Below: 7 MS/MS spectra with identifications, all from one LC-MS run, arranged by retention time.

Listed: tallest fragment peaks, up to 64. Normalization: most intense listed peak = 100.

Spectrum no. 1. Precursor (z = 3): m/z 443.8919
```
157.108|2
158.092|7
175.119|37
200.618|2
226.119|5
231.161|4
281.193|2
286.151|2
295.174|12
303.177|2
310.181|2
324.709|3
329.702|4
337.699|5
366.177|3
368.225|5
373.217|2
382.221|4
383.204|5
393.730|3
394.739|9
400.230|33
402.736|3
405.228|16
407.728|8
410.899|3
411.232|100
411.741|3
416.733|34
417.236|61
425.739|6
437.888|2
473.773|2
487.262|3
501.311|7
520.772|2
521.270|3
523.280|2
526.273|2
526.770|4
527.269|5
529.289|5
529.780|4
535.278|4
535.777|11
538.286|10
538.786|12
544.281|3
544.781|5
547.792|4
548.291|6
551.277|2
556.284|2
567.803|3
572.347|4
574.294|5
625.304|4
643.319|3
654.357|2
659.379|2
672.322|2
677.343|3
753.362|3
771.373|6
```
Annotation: 157.108 is y1-H2O; 158.092 is y1-NH3; 175.119 is y1; 200.618 is y3²⁺; 226.119 is int(PQ); 231.161 is b1²⁺; 286.151 is y2-NH3; 303.177 is y2; 329.702 is b4-H3PO4²⁺; 373.217 is b5-H3PO4²⁺; 382.221 is y3-H2O; 383.204 is y3-NH3; 400.230 is y3; 411.232 is p-H3PO4³⁺; 416.733 is b6-H3PO4²⁺; 437.888 is p-H2O³⁺; 487.262 is y4; 501.311 is b2-NH3; 529.289 is b8-H3PO4²⁺; 556.284 is y5-H2O; 572.347 is b3-NH3; 574.294 is y5; 643.319 is y6-H3PO4; 771.373 is y8-H3PO4
Putative peptide: (tmtpro)-RGAS(ph)SSPQR
Match confidence: 98%
Formula: C44[13C]7H90N17[15N]2O20P; Monoisotopic mass: 1328.6523 Da; Precursor error: +1.2 ppm; Order not shown by the fragments: G2-S4

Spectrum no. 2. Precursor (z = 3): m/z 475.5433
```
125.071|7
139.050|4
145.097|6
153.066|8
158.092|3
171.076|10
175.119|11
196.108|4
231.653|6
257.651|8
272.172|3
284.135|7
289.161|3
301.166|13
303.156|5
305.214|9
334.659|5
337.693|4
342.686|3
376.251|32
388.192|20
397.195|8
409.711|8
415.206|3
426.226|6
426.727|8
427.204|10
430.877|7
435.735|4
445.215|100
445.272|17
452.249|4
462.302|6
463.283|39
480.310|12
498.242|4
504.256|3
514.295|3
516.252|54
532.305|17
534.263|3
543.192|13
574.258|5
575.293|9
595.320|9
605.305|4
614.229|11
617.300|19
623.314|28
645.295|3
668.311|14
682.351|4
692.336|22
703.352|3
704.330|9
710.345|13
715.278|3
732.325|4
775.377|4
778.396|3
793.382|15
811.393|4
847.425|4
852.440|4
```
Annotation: 158.092 is y1-NH3; 175.119 is y1; 305.214 is tag ion; 376.251 is b1; 388.192 is y4-H3PO4; 445.215 is y5-H3PO4; 445.272 is b2-H2O; 463.283 is b2; 516.252 is y6-H3PO4; 543.192 is y5; 595.320 is a3; 605.305 is b3-H2O; 614.229 is y6; 617.300 is y7-H3PO4; 623.314 is b3; 682.351 is a4; 692.336 is b4-H2O; 704.330 is y8-H3PO4; 710.345 is b4; 715.278 is y7; 793.382 is b5-H2O; 811.393 is b5
Putative peptide: (tmtpro)-ASC(cam)STAGSGS(ph)R
Match confidence: 90%
Other candidates: (tmtpro)-ASC(cam)STAGS(ph)GSR (10%)
Formula: C45[13C]7H91N16[15N]2O24PS; Monoisotopic mass: 1423.6087 Da; Precursor error: -0.5 ppm; Order not shown by the fragments: G7-S10

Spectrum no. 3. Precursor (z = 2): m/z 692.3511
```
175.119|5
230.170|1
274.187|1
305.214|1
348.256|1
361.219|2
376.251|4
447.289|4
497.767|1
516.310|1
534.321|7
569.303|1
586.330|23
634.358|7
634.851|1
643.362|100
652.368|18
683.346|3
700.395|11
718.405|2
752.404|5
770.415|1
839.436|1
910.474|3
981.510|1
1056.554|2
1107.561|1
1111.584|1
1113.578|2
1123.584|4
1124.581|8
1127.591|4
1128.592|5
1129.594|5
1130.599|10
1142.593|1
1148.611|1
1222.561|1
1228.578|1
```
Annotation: 175.119 is y1; 274.187 is y2; 305.214 is tag ion; 348.256 is a1; 361.219 is y3; 376.251 is b1; 447.289 is b2; 516.310 is b3-H2O; 534.321 is b3; 569.303 is y5-NH3; 586.330 is y5; 643.362 is p-H3PO4²⁺; 683.346 is p-H2O²⁺; 700.395 is b5-H3PO4; 752.404 is y7-H3PO4; 839.436 is y8-H3PO4; 910.474 is y9-H3PO4
Putative peptide: (tmtpro)-AASPS(ph)PQSVR
Match confidence: 85%
Other candidates: (tmtpro)-AAS(ph)PSPQSVR (10%)
Formula: C49[13C]7H96N15[15N]2O21P; Monoisotopic mass: 1382.6880 Da; Precursor error: -0.2 ppm; Order not shown by the fragments: P4-S5, P6-Q7

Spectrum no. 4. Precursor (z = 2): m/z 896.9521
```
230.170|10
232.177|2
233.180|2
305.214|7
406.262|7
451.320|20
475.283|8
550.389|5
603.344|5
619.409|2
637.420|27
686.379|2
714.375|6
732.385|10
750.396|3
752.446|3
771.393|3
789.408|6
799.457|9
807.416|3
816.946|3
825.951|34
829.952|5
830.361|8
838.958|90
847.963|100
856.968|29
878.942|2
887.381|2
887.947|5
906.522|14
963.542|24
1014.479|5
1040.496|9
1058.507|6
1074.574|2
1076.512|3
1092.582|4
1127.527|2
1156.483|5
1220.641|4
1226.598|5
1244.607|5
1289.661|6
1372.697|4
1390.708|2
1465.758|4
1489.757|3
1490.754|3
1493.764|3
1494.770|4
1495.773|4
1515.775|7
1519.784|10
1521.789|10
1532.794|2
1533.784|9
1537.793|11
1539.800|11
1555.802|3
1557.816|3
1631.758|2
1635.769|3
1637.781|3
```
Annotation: 305.214 is tag ion; 406.262 is b1; 451.320 is y1; 475.283 is b2-H3PO4; 550.389 is y2; 603.344 is b3-H3PO4; 619.409 is y3-H2O; 637.420 is y3; 732.385 is b4-H3PO4; 752.446 is y4; 789.408 is b5-H3PO4; 830.361 is b4; 847.963 is p-H3PO4²⁺; 887.381 is b5; 887.947 is p-H2O²⁺; 906.522 is y6; 963.542 is y7; 1058.507 is b8-H3PO4; 1074.574 is y8-H2O; 1092.582 is y8; 1156.483 is b8; 1220.641 is y9; 1244.607 is b10-H3PO4; 1289.661 is y10-H3PO4
Putative peptide: (tmtpro)-TS(ph)QEGPGDSVK(tmtpro)
Match confidence: 99%
Formula: C60[13C]14H124N15[15N]4O29P; Monoisotopic mass: 1791.8901 Da; Precursor error: -0.3 ppm; Order not shown by the fragments: P6-G7

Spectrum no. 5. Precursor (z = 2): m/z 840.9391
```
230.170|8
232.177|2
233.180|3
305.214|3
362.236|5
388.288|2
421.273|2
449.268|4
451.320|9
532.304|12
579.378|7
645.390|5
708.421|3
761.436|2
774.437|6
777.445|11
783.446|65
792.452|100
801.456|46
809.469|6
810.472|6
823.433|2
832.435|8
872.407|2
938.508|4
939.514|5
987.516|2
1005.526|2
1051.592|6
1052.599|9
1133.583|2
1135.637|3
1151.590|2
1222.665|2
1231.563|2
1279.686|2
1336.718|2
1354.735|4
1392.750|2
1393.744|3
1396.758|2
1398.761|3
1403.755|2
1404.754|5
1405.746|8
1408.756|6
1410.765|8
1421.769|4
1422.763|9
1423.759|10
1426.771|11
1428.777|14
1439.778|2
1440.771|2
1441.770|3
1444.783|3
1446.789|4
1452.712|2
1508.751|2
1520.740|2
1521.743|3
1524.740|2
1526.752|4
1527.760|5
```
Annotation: 305.214 is tag ion; 362.236 is b1; 421.273 is a2; 449.268 is b2; 451.320 is y1; 532.304 is b3-H3PO4; 579.378 is y2; 645.390 is b4-H3PO4; 708.421 is y3; 774.437 is b5-H3PO4; 809.469 is y4; 810.472 is y4+i; 872.407 is b5; 938.508 is y5; 1051.592 is y6
Putative peptide: (tmtpro)-GST(ph)IETEQK(tmtpro)
Match confidence: 98%
Formula: C56[13C]14H120N13[15N]4O27P; Monoisotopic mass: 1679.8628 Da; Precursor error: +0.5 ppm; Order not shown by the fragments: none

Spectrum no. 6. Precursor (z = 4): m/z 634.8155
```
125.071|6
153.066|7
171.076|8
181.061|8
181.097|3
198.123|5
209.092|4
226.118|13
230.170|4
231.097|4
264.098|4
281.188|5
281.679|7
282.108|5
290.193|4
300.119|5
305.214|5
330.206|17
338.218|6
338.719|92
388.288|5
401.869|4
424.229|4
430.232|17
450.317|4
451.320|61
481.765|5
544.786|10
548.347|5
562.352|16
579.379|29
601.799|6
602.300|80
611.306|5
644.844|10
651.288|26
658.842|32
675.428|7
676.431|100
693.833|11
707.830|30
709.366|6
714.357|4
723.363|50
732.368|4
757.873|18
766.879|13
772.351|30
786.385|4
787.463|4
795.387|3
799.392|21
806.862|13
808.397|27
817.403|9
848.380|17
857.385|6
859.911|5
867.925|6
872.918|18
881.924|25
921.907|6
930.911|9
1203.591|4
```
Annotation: 198.123 is int(PQ-CO); 226.118 is int(PQ); 231.097 is int(TE); 281.679 is y2-NH3²⁺; 290.193 is y2²⁺; 305.214 is tag ion; 330.206 is y3-NH3²⁺; 338.719 is y3²⁺; 451.320 is y1; 481.765 is b6²⁺; 544.786 is b8-H3PO4²⁺; 548.347 is b2; 562.352 is y2-NH3; 579.379 is y2; 602.300 is b9-H3PO4²⁺; 651.288 is b9²⁺; 658.842 is b10-H3PO4²⁺; 676.431 is y3; 707.830 is b10²⁺; 723.363 is b11-H3PO4²⁺; 766.879 is b12-H3PO4²⁺; 772.351 is b11²⁺; 787.463 is y4-H2O; 806.862 is b12-H2O²⁺; 817.403 is b13-H3PO4²⁺; 857.385 is b13-H2O²⁺; 881.924 is b14-H3PO4²⁺; 921.907 is b14-H2O²⁺; 930.911 is b14²⁺; 1203.591 is b9-H3PO4
Putative peptide: (tmtpro)-SRPTSEGS(ph)DIESTEPQK(tmtpro)
Match confidence: 90%
Other candidates: (tmtpro)-SRPTS(ph)EGSDIESTEPQK(tmtpro) (5%)
Formula: C90[13C]14H173N24[15N]4O42P; Monoisotopic mass: 2535.2351 Da; Precursor error: -0.9 ppm; Order not shown by the fragments: S1-R2, P3-E6, G7-D9, S12-E14

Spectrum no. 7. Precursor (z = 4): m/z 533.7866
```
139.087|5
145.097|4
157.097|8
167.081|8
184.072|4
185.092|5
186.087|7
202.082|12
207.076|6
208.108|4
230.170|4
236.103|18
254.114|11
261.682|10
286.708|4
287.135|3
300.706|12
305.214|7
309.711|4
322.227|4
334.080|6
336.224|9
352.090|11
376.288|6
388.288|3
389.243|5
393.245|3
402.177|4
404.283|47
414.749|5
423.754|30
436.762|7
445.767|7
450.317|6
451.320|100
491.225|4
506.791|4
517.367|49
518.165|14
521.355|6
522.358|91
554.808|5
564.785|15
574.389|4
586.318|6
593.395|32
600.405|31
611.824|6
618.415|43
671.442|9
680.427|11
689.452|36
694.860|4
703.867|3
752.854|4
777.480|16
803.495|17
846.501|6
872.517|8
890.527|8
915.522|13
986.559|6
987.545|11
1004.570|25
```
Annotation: 157.097 is int(PS-CO); 167.081 is int(PS-H2O); 184.072 is int(NS-H2O); 185.092 is int(PS); 186.087 is int(AN); 202.082 is int(NS); 261.682 is y2²⁺; 287.135 is int(TAN); 305.214 is tag ion; 334.080 is int(PSS(ph)-H2O); 352.090 is int(PSS(ph)); 376.288 is a1; 389.243 is y5²⁺; 404.283 is b1; 423.754 is y6-H3PO4²⁺; 451.320 is y1; 517.367 is b2; 522.358 is y2; 564.785 is y8²⁺; 593.395 is y3; 600.405 is b3-H2O; 618.415 is b3; 671.442 is b4-H2O; 680.427 is y4; 689.452 is b4; 777.480 is y5; 803.495 is b5; 846.501 is y6-H3PO4; 872.517 is b6-H2O; 890.527 is b6; 986.559 is b7-H2O; 987.545 is b7-NH3; 1004.570 is b7
Putative peptide: (tmtpro)-VLTANSNPSS(ph)PSAAK(tmtpro)
Match confidence: 98%
Formula: C76[13C]14H153N20[15N]4O32P; Monoisotopic mass: 2131.1171 Da; Precursor error: +0.1 ppm; Order not shown by the fragments: P8-S10

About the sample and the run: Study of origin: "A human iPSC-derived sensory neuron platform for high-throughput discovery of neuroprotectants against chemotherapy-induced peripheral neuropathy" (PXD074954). Source species: Homo sapiens. Cleavage enzyme: trypsin. Spectra were acquired by HCD fragmentation; the instrument was Orbitrap Ascend.